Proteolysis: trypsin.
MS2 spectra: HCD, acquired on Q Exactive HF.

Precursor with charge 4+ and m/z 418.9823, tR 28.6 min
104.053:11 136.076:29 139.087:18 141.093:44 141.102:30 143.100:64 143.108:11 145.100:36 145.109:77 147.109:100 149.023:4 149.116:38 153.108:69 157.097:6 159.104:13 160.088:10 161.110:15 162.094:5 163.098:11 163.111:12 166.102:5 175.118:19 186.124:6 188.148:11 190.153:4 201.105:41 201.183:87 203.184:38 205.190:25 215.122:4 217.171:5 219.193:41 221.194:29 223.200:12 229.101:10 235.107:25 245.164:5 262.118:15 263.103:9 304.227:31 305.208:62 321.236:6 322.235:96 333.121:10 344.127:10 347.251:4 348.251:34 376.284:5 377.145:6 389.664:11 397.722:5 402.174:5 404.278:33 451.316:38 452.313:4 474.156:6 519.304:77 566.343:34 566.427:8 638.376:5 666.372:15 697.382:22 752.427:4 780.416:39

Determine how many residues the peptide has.
A total of 9 residues.

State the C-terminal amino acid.
Lysine (K)

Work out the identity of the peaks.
[(519.304, "b(2)"), (780.416, "b(4)"), (451.316, "y(1)"), (566.343, "y(2)"), (404.278, "b(1)"), (697.382, "y(3)"), (666.372, "b(3)"), (104.053, "M immonium"), (376.284, "a(1)"), (638.376, "a(3)"), (397.722, "y(4) 2+")]

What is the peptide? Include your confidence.
[iTRAQ8plex]-VDFNVPMDK[iTRAQ8plex]
Confidence: 99%

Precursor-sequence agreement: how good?
Theoretical m/z 418.9852; mass error -6.8 ppm.

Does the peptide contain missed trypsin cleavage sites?
Count: 0.